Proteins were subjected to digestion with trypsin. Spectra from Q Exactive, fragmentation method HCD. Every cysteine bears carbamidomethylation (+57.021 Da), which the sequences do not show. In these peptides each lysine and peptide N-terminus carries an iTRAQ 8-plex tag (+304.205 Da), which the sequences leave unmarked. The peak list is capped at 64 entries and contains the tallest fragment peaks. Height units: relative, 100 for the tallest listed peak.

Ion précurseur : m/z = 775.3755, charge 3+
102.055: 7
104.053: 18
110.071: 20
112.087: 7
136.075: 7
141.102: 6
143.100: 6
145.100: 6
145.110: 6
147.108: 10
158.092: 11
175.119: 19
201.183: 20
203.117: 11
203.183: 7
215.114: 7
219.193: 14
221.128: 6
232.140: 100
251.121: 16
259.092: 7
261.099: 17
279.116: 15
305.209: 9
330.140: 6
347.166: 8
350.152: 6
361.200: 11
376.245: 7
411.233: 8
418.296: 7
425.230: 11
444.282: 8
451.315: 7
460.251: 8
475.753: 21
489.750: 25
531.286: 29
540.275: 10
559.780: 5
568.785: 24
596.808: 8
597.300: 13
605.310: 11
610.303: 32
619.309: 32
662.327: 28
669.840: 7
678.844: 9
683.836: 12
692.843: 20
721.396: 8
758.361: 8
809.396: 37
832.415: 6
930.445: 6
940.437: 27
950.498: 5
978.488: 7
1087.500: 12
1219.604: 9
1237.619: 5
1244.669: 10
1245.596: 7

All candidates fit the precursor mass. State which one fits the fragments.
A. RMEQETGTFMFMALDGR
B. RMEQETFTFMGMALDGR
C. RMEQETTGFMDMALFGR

Choose A, RMEQETGTFMFMALDGR. b and y ions with a match: 20 for A, 13 for B and 16 for C.

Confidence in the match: very high, 99%
Ion assignments:
m/z 102.055: immonium E
m/z 104.053: immonium M
m/z 112.087: immonium R-NH3
m/z 158.092: y1-NH3
m/z 175.119: y1
m/z 215.114: y2-NH3
m/z 232.140: y2
m/z 251.121: internal FM-CO
m/z 279.116: internal FM
m/z 305.209: cleaved tag
m/z 330.140: y3-NH3
m/z 347.166: y3
m/z 350.152: internal FMA
m/z 361.200: b3 2+
m/z 425.230: b4 2+
m/z 460.251: y4
m/z 489.750: b5 2+
m/z 531.286: y5
m/z 540.275: b6 2+
m/z 559.780: b7-H2O 2+
m/z 568.785: b7 2+
m/z 610.303: b8-H2O 2+
m/z 619.309: b8 2+
m/z 662.327: y6
m/z 683.836: b9-H2O 2+
m/z 692.843: b9 2+
m/z 721.396: b3
m/z 758.361: b10 2+
m/z 809.396: y7
m/z 940.437: y8
m/z 950.498: a5
m/z 978.488: b5
m/z 1087.500: y9
m/z 1219.604: b8-H2O
m/z 1237.619: b8